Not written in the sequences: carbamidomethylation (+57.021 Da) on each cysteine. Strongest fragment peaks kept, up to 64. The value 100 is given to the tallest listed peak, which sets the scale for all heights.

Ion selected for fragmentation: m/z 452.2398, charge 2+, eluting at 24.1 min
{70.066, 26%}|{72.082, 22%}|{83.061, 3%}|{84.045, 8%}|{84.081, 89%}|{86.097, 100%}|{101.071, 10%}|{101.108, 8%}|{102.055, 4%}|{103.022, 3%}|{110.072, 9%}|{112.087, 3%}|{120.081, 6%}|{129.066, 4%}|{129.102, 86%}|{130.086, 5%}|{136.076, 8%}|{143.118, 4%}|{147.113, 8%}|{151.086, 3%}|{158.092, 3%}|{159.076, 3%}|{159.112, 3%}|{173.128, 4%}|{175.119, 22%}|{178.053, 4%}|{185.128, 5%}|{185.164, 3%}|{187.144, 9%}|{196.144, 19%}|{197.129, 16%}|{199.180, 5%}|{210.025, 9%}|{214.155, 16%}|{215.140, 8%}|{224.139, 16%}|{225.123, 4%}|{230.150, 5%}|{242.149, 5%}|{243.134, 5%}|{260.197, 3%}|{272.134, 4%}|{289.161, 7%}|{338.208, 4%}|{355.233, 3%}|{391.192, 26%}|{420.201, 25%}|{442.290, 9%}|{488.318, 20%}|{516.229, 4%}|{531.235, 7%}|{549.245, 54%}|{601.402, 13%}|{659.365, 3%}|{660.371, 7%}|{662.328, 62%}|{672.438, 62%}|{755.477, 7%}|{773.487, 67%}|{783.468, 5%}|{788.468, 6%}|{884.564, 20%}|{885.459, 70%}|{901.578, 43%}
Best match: QLIEMNR
ID confidence: 50%
Could also be: QLLEMNR (50%)
Mass alone cannot separate the I and L versions.
Labelled peaks for the first candidate:
84.045: Imm-E-H2O
86.097: Imm-L/I
101.071: a1
102.055: Imm-E
112.087: Imm-R-NH3
158.092: y1-NH3
175.119: y1
214.155: a2
224.139: b2-H2O
225.123: b2-NH3
242.149: b2
272.134: y2-NH3
289.161: y2
338.208: b3-NH3
355.233: b3
420.201: y3
531.235: y4-H2O
549.245: y4
662.328: y5

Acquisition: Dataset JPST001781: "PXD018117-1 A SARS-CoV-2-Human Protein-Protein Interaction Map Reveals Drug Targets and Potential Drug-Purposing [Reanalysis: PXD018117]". Tagged SARS-CoV-2 proteins expressed in human cells, affinity purified with interacting host proteins, digested and analysed by LC-MS/MS on a Q Exactive Plus; results processed with MaxQuant. Digestion was done with trypsin. Spectrometer: Q Exactive Plus.